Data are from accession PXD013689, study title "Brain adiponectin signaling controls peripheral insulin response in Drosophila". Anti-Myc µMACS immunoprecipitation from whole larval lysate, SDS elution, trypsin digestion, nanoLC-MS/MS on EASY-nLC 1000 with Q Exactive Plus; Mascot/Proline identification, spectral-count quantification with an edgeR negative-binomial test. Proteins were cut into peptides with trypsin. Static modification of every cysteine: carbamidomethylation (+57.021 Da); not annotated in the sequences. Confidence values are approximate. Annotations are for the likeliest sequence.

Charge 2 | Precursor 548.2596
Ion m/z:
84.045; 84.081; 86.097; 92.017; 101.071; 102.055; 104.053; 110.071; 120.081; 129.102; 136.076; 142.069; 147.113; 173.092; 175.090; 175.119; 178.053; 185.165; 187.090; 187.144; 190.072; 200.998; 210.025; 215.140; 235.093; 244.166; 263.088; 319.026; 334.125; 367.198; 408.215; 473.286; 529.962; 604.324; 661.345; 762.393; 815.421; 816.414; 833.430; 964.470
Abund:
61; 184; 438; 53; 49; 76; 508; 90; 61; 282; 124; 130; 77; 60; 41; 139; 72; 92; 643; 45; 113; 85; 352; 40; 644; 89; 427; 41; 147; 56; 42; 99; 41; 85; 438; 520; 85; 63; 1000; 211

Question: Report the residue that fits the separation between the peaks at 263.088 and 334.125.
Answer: The residue mass of alanine (A) is 71.037, which matches the gap of 71.037.

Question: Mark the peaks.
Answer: 175.119 = y1, 473.286 = y4, 604.324 = y5, 661.345 = y6, 762.393 = y7, 833.430 = y8, 964.470 = y9, 263.088 = b2, 334.125 = b3, 815.421 = y8-H2O, 408.215 = y8-H2O++, 235.093 = a2, 173.092 = internal AT, 86.097 = imm L/I, 104.053 = imm M

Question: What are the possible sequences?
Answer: {"MMATGMNIAR": 0.99}